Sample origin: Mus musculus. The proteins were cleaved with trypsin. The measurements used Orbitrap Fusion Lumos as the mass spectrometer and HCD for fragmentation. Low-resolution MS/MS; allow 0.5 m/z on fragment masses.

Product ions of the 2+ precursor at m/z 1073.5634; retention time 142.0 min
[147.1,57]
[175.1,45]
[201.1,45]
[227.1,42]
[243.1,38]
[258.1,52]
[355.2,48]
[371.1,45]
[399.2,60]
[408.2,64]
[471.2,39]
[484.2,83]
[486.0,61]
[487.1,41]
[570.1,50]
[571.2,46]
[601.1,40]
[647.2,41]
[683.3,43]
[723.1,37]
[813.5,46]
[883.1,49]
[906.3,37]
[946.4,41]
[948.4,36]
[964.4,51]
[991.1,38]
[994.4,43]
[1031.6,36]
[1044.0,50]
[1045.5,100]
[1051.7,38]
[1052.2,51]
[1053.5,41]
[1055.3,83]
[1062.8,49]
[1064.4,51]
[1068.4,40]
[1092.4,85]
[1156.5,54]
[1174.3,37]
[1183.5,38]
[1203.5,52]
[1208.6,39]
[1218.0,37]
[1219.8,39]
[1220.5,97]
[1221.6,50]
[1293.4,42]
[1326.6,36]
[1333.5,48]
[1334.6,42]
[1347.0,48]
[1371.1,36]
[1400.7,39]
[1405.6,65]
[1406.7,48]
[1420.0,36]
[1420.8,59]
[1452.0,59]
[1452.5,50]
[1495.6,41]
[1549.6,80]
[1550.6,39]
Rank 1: LLQELDTLQQQLDSLNM(+15.99)K
Certainty: 90%
Modified residues: oxidation on M17; Chemical formula: C91H156N24O33S; Explained intensity: 33%; Taxon: Mus musculus
Fragment assignments: y1 (147.1) | b2 (227.1) | b3 (355.2) | y3 (408.2) | b4 (484.2) | y6 (723.1) | b7 (813.5) | y8 (964.4) | precursor-H2O++ (1064.4) | y9 (1092.4) | y10 (1220.5) | y10 13C (1221.6) | y11 (1333.5) | y11 13C (1334.6) | b12-H2O (1405.6) | b12-H2O 13C (1406.7) | y13 (1549.6) | y13 13C (1550.6)